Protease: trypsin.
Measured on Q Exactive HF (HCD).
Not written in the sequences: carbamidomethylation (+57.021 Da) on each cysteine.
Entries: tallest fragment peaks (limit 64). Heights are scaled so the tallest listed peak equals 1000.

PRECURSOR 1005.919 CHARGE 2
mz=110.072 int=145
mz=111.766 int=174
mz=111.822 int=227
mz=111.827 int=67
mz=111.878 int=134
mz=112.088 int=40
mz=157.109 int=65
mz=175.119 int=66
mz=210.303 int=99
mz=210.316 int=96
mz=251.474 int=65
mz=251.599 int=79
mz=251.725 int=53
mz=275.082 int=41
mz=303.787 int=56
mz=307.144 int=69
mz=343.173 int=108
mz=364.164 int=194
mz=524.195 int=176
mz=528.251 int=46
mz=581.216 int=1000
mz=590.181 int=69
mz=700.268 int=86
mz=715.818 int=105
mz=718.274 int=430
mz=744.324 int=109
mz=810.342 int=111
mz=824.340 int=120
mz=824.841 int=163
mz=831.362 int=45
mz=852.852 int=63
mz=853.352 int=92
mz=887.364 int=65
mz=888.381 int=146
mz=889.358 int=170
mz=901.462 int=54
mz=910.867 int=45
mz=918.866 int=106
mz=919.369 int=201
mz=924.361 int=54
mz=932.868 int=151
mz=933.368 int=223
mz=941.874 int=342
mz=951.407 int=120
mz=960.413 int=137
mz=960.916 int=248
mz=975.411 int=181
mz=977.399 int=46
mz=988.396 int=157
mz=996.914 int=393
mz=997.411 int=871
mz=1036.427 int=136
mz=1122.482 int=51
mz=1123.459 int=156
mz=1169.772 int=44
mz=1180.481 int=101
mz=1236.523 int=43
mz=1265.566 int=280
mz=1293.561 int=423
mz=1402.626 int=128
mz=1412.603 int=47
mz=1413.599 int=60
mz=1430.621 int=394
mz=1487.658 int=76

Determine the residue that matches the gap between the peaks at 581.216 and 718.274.
gap=137.058; residue=histidine (H); residue mass=137.059

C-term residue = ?
Lysine, K.

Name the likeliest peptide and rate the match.
RGEGQSCNFSGLHGCGCK
Conf.: confident, 99%

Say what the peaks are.
  110.072 imm(H)
  112.088 imm(R-NH3)
  275.082 CN internal
  307.144 y2
  343.173 b3
  364.164 y3
  524.195 y4
  528.251 b5
  581.216 y5
  715.818 b13++
  718.274 y6
  744.324 b14++
  824.340 b15++
  824.841 b15++ 13C
  831.362 y7
  852.852 b16++
  853.352 b16++ 13C
  888.381 y8
  889.358 b8
  918.866 y17-H2O++
  919.369 y17-H2O++ 13C
  924.361 b17-NH3++
  932.868 b17++
  933.368 b17++ 13C
  975.411 y9
  996.914 precursor-H2O++
  997.411 precursor-NH3++
  1036.427 b9
  1122.482 y10
  1123.459 b10
  1180.481 b11
  1236.523 y11
  1265.566 a12
  1293.561 b12
  1402.626 a13
  1412.603 b13-H2O
  1413.599 b13-NH3
  1430.621 b13

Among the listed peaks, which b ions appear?
b3, b5, b8, b9, b10, b11, b12, b13, b14, b15, b16 and b17.

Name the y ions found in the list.
y2, y3, y4, y5, y6, y7, y8, y9, y10 and y11.